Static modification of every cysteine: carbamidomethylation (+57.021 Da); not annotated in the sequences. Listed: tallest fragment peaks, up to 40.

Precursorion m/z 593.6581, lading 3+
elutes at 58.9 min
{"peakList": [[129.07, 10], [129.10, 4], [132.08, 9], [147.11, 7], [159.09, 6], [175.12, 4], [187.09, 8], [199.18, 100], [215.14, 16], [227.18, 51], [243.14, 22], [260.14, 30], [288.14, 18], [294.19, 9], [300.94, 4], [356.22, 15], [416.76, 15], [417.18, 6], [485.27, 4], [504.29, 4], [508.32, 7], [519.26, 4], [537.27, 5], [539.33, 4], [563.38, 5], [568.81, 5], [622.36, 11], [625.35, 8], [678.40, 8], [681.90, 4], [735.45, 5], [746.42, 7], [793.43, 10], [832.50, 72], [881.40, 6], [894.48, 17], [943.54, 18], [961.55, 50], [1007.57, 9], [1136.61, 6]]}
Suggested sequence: TWELLEITN(+0.98)DKFIR
Probability correct: 0.99
Mods: deamidation on N9
Chemical formula: C82H127N19O25
Bond coverage: 10 of 13
From protein: Methionine--tRNA ligase (metG, A0AAW8R6U2)
Residues: 83-96
Residues the ladder does not order: T1-W2, K11-I13
Assigned peaks:
175.12	y1 +R
563.38	y4 +KFI
678.40	y5 +D
793.43	y6 +N(+0.98)
894.48	y7 +T
1007.57	y8 +I
504.29	y8(2+)
1136.61	y9 +E
568.81	y9(2+)
625.35	y10(2+) +L
681.90	y11(2+) +L
746.42	y12(2+) +E
288.14	b2 +TW
417.18	b3 +E
260.14	a2
356.22	internal ELL
485.27	internal ELLE
159.09	imm. W

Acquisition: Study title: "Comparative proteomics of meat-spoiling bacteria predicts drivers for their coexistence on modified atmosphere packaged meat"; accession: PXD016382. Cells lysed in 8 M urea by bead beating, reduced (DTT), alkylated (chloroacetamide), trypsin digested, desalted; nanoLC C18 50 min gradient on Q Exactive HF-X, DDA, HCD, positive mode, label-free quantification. Sample conditions: material: bacterial cells; medium: meat simulation medium; time: exponential growth phase. The proteins underwent trypsin digestion. Instrument: Q Exactive HF-X, HCD.